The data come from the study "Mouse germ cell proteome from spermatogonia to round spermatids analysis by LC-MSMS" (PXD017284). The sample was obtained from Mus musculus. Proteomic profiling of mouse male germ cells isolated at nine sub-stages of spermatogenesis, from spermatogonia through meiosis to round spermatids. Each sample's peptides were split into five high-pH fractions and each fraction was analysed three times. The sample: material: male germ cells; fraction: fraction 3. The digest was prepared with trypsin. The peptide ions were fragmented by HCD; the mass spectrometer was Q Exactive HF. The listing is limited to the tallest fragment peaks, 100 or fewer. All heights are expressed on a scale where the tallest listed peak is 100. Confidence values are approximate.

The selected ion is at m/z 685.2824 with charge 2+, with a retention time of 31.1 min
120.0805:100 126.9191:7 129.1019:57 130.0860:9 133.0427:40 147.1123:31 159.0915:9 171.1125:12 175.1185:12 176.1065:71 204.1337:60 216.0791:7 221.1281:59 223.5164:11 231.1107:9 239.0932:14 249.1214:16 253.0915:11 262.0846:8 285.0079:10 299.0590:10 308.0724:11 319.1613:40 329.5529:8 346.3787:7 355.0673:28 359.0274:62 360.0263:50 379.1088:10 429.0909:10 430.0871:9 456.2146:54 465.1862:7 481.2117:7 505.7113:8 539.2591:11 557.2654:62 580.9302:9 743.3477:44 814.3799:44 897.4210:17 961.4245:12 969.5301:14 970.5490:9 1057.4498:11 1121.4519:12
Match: FTC[Carbamidomethyl]M[Oxidation]AWTHDGK
Confidence in the match: very high, 99%
Mods: carbamidomethylation on C3 and oxidation on M4
Formula: C59H84N16O18S2
Calculated monoisotopic mass: 1368.5591 Da
Error: -6.5 ppm
Matched intensity: 66%
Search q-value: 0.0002
Source protein: Prolyl endopeptidase (Prep, Q9QUR6)
Location: 173-183
Organism: Mus musculus
Neutral mass: 1368.550 Da
Order not fixed by the main ion series: F1-T2
Assigned peaks:
| m/z | ion |
|---|---|
| 120.08 | Imm-F |
| 129.10 | y1-18 |
| 130.09 | y1-17 |
| 133.04 | Imm-C(cam) |
| 147.11 | y1 |
| 159.09 | Imm-W |
| 204.13 | y2 |
| 221.13 | a2 |
| 231.11 | b2-18 |
| 249.12 | b2 |
| 253.09 | internal-HD |
| 262.08 | internal-TC[Carbamidomethyl] |
| 308.07 | internal-C[Carbamidomethyl]M[Oxidation] |
| 319.16 | y3 |
| 379.11 | internal-C[Carbamidomethyl]M[Oxidation]A |
| 456.21 | y4 |
| 481.21 | y8(2+) |
| 539.26 | y5-18 |
| 557.27 | y5 |
| 743.35 | y6 |
| 814.38 | y7 |
| 897.42 | y8-64 |
| 961.42 | y8 |
| 1057.45 | y9-64 |
| 1121.45 | y9 |